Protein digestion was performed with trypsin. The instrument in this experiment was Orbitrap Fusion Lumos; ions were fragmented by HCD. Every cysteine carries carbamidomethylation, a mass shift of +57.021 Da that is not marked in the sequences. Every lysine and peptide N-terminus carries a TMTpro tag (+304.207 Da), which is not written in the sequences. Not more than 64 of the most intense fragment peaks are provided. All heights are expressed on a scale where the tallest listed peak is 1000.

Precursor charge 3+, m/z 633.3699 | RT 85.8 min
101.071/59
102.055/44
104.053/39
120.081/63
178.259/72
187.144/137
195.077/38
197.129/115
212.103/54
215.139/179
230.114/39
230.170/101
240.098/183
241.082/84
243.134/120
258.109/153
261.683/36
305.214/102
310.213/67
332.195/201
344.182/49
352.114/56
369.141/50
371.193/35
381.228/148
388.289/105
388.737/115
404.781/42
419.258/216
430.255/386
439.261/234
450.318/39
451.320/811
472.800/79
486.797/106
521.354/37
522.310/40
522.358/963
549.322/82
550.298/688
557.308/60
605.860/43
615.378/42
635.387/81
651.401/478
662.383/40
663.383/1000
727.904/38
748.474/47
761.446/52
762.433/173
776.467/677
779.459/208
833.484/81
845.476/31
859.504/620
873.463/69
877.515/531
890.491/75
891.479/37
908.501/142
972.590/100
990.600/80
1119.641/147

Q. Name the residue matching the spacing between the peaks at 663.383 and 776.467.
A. A difference of 113.084 is observed; it matches leucine or isoleucine (L/I), residue mass 113.084.

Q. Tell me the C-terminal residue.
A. K = lysine.

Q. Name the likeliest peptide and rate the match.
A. NMLLTLEQEAK (near certain, 99%)

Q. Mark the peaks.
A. y_1 +K = 451.32, y_2 +A = 522.36, y_2^2 = 261.68, y_3 +E = 651.40, y_4 +Q = 779.46, y_5 +E = 908.50, b_1 +N = 419.26, b_2 +M = 550.30, b_3 +L = 663.38, b_4 +L = 776.47, b_5 +T = 877.52, b_6 +L = 990.60, b_7 +E = 1119.64, y_4-H2O = 761.45, y_4-NH3 = 762.43, y_4-H2O^2 = 381.23, y_5-H2O = 890.49, y_5-NH3 = 891.48, b_5-H2O = 859.50, b_6-H2O = 972.59, a_3 = 635.39, a_4 = 748.47, internal-LT-CO = 187.14, internal-LT-H2O = 197.13, internal-LT = 215.14, internal-EQ-CO = 230.11, internal-EQ-H2O = 240.10, internal-LE = 243.13, internal-EQ = 258.11, internal-TLE = 344.18, internal-LEQ = 371.19, imm. Q = 101.07, imm. E = 102.06, imm. M = 104.05, cleaved tag = 305.21

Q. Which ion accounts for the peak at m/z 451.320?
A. m/z 451.320 is y_1: the last residue (K), charge 1+.

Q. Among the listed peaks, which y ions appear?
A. y1, y2, y3, y4 and y5.

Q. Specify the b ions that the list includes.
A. b1, b2, b3, b4, b5, b6 and b7.